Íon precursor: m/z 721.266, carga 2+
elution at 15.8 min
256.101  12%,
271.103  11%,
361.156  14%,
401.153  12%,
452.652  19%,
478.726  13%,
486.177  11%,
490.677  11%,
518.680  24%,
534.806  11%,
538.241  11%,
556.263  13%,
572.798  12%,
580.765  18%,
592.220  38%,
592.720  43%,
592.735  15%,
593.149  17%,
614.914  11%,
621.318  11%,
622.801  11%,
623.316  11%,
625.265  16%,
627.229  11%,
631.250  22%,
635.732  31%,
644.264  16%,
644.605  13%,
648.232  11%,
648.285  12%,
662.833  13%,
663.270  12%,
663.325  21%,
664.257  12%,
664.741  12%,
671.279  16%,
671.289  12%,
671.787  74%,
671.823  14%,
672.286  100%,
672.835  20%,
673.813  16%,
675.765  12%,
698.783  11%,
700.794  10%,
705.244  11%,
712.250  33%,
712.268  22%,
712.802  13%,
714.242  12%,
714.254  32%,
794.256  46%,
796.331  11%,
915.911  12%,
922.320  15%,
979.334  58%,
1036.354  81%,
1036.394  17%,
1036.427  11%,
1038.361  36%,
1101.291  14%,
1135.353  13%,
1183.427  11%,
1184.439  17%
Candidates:
1. NGSFGGQY[+79.9663]SEC[+57.0215]R (0.99)
Modifications: phosphorylation on Y8 and carbamidomethylation on C11
Molecular formula: C55H81N18O24PS
Monoisotopic mass: 1440.5129 Da
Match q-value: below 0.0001
From protein: A-kinase anchor protein 8 (AKAP8, O43823)
Position in protein: 163-174
Measured neutral mass: 1440.517 Da
Matched peaks: {"y6-H2O++": 452.652, "y8++": 518.680, "y9++": 592.220, "y9++ M+1": 592.720, "y10-NH3++": 627.229, "b7-NH3": 631.250, "y10++": 635.732, "b7": 648.285, "precursor-H3PO4++": 672.286, "precursor-H2O++": 712.250, "y5": 794.256, "y6": 922.320, "y7": 979.334, "y8": 1036.354, "y9": 1183.427, "y9 M+1": 1184.439}

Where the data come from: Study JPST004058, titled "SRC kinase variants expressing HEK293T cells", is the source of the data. The sample comes from Homo sapiens. Recorded for this sample: strain: HEK293T; material: cell lysate; extract: TiO2 phosphopeptide enrichment. Peptides were produced with trypsin as the protease.